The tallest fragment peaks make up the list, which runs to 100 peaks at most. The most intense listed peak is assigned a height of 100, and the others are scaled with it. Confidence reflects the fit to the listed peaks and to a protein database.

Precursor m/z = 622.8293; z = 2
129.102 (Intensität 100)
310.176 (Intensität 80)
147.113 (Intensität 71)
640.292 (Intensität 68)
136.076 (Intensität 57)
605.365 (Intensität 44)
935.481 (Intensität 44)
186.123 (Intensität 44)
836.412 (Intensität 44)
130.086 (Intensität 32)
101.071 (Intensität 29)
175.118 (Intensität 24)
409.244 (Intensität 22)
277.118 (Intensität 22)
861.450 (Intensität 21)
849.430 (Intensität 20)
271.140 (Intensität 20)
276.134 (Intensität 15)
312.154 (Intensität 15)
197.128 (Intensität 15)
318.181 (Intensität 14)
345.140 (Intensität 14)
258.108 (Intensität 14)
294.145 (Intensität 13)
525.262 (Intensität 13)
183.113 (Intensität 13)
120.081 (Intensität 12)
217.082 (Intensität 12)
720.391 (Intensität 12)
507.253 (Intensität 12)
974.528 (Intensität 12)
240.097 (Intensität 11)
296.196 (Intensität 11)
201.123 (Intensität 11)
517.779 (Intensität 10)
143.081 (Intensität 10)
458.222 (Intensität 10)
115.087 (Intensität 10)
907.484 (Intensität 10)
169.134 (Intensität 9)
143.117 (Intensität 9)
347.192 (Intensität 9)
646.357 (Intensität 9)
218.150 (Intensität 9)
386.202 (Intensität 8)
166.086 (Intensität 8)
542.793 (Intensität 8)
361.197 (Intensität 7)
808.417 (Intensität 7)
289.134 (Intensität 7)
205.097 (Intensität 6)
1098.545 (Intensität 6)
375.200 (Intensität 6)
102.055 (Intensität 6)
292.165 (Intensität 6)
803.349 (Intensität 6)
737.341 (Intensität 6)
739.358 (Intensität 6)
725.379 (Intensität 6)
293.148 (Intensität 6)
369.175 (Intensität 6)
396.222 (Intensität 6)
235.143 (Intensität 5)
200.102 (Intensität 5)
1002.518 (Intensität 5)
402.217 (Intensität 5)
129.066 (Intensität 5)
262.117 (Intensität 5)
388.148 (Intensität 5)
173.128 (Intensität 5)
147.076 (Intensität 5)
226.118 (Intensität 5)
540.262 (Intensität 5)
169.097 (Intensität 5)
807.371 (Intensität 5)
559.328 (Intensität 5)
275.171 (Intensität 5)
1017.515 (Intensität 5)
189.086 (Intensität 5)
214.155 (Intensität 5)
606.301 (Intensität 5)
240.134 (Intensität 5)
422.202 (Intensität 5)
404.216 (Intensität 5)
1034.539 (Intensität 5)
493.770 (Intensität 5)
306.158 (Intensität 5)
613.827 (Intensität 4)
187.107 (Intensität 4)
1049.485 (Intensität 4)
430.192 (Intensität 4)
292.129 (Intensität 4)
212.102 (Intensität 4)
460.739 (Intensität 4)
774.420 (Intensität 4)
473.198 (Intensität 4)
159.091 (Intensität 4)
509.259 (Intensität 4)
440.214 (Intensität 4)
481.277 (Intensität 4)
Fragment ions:
101.071,Q immonium
102.055,E immonium
129.102,y1-18
130.086,y1-17
136.076,Y immonium
147.113,y1
169.134,int PV-28
183.113,a2
186.123,int GK
197.128,int PV
240.134,a3
292.165,y2-18
293.148,y2-17
296.196,int PVV
310.176,y2
312.154,int DPV
369.175,b7(2+)
396.222,b4
409.244,y3
430.192,int GKED
507.253,b5-18
517.779,y9(2+)
525.262,b5
605.365,y5
613.827,p-18(2+)
640.292,b6
720.391,y6
737.341,b7
808.417,a8
836.412,b8
849.430,y7
907.484,a9
935.481,b9
1017.515,y9-17
1098.545,b10
Candidate sequences:
1. (pyro)-QVGKEDPVVYK - 99%
Modifications: cyclisation to pyroglutamate on the N-terminus | Formula: C57H89N13O18 | Calculated mass: 1243.6449 Da | Intensity explained: 62% | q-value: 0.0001 | Observed mass: 1243.644 Da

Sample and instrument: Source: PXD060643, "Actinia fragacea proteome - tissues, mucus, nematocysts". Sampled organism(s): Actinia fragacea. The sample: material: nematocysts; extract: SDT buffer protein extract, trypsin digest. Proteins were proteolysed with trypsin. Measurements were performed with Q Exactive HF as the instrument.